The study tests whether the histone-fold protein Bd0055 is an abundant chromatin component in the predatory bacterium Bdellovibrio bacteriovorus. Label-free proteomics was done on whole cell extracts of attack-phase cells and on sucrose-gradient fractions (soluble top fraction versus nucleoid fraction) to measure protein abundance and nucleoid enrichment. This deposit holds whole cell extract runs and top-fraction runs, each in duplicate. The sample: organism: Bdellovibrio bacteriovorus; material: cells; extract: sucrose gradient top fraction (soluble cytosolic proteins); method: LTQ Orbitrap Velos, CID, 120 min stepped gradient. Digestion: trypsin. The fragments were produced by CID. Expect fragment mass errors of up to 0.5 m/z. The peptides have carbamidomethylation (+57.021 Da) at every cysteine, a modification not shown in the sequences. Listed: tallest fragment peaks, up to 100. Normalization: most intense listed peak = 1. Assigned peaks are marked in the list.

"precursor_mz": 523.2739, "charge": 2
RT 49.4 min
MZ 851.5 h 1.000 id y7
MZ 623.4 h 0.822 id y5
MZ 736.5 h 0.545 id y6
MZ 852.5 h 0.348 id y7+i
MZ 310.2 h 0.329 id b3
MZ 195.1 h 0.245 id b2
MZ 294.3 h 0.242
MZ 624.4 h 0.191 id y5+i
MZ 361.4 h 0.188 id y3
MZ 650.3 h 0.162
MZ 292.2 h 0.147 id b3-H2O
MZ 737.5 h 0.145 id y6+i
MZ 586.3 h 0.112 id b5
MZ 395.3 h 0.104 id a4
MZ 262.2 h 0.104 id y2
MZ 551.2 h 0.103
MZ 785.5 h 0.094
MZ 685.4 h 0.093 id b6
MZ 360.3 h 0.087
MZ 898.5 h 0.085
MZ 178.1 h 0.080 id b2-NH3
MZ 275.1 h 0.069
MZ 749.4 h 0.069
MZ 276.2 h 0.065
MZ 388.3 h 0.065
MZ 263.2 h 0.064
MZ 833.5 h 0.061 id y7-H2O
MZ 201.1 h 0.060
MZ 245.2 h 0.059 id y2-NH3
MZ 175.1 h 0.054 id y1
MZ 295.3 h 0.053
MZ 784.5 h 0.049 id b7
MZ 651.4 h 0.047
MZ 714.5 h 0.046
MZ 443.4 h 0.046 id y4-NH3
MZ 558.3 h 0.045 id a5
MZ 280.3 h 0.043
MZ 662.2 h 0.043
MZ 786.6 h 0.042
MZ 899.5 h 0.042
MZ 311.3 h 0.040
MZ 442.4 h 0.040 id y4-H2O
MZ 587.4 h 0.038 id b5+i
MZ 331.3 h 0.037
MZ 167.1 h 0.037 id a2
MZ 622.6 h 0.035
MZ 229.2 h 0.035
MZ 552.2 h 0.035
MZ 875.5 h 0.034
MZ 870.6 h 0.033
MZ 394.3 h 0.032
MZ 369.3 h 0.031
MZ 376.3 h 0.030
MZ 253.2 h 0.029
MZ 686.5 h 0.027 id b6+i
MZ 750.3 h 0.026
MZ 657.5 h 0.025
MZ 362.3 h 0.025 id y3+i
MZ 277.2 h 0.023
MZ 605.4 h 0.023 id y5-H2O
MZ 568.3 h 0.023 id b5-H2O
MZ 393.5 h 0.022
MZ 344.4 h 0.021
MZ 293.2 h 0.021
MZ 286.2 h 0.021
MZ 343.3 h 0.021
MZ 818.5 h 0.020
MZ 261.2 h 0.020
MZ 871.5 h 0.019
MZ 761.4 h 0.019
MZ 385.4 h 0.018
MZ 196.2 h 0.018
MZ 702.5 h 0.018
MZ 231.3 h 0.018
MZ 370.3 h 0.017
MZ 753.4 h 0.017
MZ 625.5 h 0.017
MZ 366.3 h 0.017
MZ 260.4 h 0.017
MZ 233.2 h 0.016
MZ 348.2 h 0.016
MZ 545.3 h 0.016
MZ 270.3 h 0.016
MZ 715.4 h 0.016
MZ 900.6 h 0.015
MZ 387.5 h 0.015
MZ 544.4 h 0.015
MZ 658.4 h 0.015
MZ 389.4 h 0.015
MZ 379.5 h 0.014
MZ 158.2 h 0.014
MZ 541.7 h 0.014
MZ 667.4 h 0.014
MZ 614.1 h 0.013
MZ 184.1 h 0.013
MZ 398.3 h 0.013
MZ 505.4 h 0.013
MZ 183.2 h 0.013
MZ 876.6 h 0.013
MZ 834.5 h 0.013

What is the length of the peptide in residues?
9 residues long.

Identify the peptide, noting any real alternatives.
GHDLYVVSR
ID confidence: 99%